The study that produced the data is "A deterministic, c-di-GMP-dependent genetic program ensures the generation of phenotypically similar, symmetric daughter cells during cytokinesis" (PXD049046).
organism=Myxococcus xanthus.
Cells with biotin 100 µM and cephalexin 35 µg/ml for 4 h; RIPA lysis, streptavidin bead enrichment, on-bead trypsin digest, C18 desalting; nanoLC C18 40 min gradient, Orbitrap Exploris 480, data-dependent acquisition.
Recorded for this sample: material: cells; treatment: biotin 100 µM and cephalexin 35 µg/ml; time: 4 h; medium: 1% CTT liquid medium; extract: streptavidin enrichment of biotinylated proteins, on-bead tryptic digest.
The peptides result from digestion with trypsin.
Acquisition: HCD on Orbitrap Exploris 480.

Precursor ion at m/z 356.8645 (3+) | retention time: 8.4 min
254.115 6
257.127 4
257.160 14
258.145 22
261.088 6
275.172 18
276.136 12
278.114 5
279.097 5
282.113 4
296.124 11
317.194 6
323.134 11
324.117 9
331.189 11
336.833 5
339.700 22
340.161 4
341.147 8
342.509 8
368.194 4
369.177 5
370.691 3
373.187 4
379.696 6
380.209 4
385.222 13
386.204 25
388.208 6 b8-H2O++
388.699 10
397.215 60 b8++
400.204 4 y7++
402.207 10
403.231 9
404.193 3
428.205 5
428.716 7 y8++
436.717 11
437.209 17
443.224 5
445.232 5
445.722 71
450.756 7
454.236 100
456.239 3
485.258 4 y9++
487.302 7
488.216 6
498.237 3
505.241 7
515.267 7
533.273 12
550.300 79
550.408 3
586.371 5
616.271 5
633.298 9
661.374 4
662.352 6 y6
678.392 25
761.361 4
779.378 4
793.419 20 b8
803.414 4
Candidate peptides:
1) VIGHSEAVTR (confidence 90%)
Mods: none
Elemental formula: C45H77N15O15
Error: -0.6 ppm
Share of listed intensity explained: 13%
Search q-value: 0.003